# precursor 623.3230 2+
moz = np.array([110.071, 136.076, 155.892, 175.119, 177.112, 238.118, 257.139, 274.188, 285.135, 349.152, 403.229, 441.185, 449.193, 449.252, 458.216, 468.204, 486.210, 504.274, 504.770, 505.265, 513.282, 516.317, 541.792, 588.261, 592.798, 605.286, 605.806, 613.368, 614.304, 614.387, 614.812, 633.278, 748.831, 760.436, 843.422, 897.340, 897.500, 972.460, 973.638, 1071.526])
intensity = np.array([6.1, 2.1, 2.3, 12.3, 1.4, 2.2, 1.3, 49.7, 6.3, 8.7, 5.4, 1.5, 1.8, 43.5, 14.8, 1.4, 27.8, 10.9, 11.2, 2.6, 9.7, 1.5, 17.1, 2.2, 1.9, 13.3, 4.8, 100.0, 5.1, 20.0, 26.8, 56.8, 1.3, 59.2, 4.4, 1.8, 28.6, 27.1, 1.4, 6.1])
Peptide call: YGQHFPIEVR (almost certain)
Mods: none
Calculated mass: 1244.6302 Da
Precursor error: +1.0 ppm
Intensity explained: 92%
Bond coverage: 9 of 9
Precursor neutral mass: 1244.631 Da
Annotated peaks:
m/z 110.071: imm(H)
m/z 136.076: imm(Y)
m/z 175.119: y1+
m/z 257.139: internal HF-CO
m/z 274.188: y2+
m/z 285.135: internal HF
m/z 349.152: b3+
m/z 403.229: y3+
m/z 449.252: y7++
m/z 458.216: a4+
m/z 468.204: b4-H2O+
m/z 486.210: b4+
m/z 504.274: y8-H2O++
m/z 504.770: y8-NH3++
m/z 513.282: y8++
m/z 516.317: y4+
m/z 541.792: y9++
m/z 605.286: a5+
m/z 613.368: y5+
m/z 614.812: prec-NH3++
m/z 633.278: b5+
m/z 760.436: y6+
m/z 843.422: b7+
m/z 897.500: y7+
m/z 972.460: b8+
m/z 1071.526: b9+

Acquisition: Organism of origin: Homo sapiens. Fragmentation = HCD.